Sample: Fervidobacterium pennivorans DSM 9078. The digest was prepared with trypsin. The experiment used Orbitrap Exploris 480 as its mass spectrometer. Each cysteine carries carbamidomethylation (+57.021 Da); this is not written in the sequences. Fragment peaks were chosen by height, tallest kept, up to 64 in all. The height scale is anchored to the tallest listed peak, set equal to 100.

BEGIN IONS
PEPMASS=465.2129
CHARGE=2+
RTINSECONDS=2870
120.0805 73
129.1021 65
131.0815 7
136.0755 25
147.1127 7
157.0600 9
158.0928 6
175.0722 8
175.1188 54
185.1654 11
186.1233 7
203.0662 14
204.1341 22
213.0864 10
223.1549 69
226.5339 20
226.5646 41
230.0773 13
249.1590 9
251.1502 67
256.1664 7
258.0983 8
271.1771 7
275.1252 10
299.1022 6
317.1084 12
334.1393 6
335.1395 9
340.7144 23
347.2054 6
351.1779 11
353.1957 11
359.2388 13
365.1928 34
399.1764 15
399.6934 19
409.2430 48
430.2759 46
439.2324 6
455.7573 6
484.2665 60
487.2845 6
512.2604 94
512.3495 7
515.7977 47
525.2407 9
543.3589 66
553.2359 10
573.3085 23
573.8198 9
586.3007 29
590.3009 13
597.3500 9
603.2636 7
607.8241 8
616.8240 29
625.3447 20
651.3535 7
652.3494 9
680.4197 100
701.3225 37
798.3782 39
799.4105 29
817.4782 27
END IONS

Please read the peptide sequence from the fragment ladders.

In neutral form, the 2+ precursor at m/z 465.2129 has a mass of 928.411 Da.

For the y series, read from the C-terminus and start from water plus a proton (19.018):
y1 175.1188: +156.1010 = R
y3 439.2324: +264.1136 = perhaps T + Y (order unknown)
y4 586.3007: +147.0683 = F
y5 701.3225: +115.0218 = D
y6 798.3782: +97.0557 = P
The gap from the last y ion to the whole peptide (MH+) is 131.04, which corresponds to M

The steps fix MPDF<264.1136>R, where a mass stands for residues that they leave open.

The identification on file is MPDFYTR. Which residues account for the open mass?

YT accounts for the 264.1136 gap (calc. 264.111).
Whole peptide: calculated 928.411 Da, measured 928.411.

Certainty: almost certain
Assignments:
120.0805 → Imm-F
136.0755 → Imm-Y
158.0928 → y1-NH3+
175.1188 → y1+
399.6934 → y6++
439.2324 → y3+
586.3007 → y4+
701.3225 → y5+
798.3782 → y6+